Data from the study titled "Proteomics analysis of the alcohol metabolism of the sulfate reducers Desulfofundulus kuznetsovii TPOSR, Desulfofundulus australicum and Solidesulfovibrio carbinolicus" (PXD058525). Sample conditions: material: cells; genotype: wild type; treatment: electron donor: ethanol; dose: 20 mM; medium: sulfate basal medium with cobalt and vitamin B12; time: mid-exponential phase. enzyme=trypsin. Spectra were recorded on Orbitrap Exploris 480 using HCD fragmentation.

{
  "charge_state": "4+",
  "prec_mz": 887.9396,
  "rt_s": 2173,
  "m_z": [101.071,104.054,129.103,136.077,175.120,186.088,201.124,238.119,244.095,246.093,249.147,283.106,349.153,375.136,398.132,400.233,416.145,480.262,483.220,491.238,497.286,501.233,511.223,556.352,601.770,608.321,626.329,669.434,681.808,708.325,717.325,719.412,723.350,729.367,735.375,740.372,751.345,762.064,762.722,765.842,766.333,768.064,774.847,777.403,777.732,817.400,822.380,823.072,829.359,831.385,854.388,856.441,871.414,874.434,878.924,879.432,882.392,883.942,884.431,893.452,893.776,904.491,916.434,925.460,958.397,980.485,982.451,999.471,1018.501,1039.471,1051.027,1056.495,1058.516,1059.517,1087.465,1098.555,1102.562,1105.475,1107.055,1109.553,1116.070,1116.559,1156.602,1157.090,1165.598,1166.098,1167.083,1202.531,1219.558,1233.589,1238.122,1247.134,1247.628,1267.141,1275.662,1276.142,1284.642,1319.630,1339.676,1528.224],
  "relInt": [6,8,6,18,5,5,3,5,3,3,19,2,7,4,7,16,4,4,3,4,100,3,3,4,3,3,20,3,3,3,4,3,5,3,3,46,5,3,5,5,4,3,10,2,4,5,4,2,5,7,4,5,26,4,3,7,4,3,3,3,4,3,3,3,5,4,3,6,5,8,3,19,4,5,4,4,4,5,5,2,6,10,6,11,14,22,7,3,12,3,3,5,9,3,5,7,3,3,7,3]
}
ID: EGNDLYHEFKEADILGKASLVYGQMNEPPGAR
Chance of being right: 99%
Mods: none; Calculated mass: 3547.7042 Da; Explained intensity: 79%; Bonds covered: 21 of 31; Protein match: ATP synthase subunit beta (atpD, A0A4P6I4U9); Position in protein: 195-226; Residues the ladder does not order: E1-D4, L5-H7, K10-E11, L15-G16, A18-S19, P29-A31
Matched peaks: 497.29: y5, 740.37: y7, 871.41: y8, 1166.10: b21 2+ 13C, 626.33: y6, 1056.50: y10, 249.15: y5 2+, 136.08: immonium Y, 400.23: y4, 1165.60: b21 2+, 1219.56: y11, 1157.09: b21-NH3 2+, 774.85: b13 2+, 1247.63: b22 2+ 13C, 104.05: immonium M, 1039.47: y10-NH3, 1339.68: b24 2+, 831.39: b14 2+, 349.15: internal-YGQ, 879.43: y17-NH3 2+, 398.13: b4-H2O, 999.47: y9, 1156.60: b21-H2O 2+, 1116.07: b20 2+, 101.07: immonium Q, 1247.13: b22 2+, 958.40: b8, 186.09: internal-GQ, 765.84: b13-H2O 2+, 1059.52: b19 2+, 723.35: y7-NH3, 1107.06: b20-H2O 2+, 1105.48: b9, 829.36: b7, 175.12: y1, 822.38: b14-H2O 2+, 717.33: b12 2+, 766.33: b13-NH3 2+, 416.15: b4, 777.73: b21 3+ 13C, 491.24: y9-H2O 2+, 980.49: b17 2+, 375.14: internal-MNE, 1087.47: b9-H2O, 480.26: y5-NH3, 854.39: y8-NH3, 1202.53: y11-NH3, 511.22: b5-H2O, 878.92: b15-H2O 2+, 708.33: b12-H2O 2+, 201.12: internal-SL, 608.32: y6-H2O, 244.10: internal-NE, 916.43: b16 2+, 1267.14: b23-NH3 2+, 1238.12: b22-H2O 2+, 982.45: y9-NH3, 246.09: internal-MN, 681.81: b11 2+, 601.77: y11-NH3 2+, 893.45: b24 3+, 777.40: b21 3+, 283.11: b3-H2O